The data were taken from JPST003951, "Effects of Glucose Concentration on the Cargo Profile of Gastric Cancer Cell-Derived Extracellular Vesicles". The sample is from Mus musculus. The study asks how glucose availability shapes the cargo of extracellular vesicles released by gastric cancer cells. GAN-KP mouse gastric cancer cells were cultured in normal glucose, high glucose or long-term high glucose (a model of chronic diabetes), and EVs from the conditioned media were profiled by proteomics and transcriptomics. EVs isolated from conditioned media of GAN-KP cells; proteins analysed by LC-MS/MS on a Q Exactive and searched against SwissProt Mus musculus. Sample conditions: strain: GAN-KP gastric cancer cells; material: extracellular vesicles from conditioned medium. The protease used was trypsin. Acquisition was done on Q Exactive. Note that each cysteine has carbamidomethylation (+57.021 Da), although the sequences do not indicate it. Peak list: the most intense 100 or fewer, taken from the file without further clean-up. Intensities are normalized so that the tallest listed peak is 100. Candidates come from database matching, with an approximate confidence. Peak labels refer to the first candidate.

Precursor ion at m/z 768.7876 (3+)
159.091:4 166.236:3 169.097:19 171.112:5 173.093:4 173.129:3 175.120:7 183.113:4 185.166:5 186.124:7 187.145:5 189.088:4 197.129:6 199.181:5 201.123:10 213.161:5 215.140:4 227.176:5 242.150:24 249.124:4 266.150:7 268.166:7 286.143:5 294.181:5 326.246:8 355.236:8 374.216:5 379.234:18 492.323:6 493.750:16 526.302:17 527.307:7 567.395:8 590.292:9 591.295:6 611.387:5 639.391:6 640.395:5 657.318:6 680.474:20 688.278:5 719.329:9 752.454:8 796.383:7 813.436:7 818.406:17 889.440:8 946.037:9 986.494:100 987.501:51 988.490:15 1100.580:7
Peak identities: 169.097 is int PA | 171.112 is int AV | 175.120 is y1 | 185.166 is int LV-CO | 199.181 is int LL-CO | 213.161 is int LV | 227.176 is int LL | 242.150 is b2 | 266.150 is int PPA | 268.166 is int PAV | 326.246 is int LVL | 355.236 is b3 | 374.216 is y3 | 379.234 is int LPPA | 493.750 is y9++ | 526.302 is int PPALF | 527.307 is int PPALF 13C | 590.292 is y5 | 591.295 is y5 13C | 639.391 is int PPALFI | 680.474 is b6 | 719.329 is y6 | 818.406 is y7 | 889.440 is y8 | 986.494 is y9 | 987.501 is y9 13C
Interpretation: LQLVLLPPALFIPAVESEAQR (confidence 99%)
Mods: none
Calculated monoisotopic mass: 2303.3253 Da
Precursor error: +6.8 ppm
Share of listed intensity explained: 72%
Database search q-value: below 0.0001
Observed mass: 2303.341 Da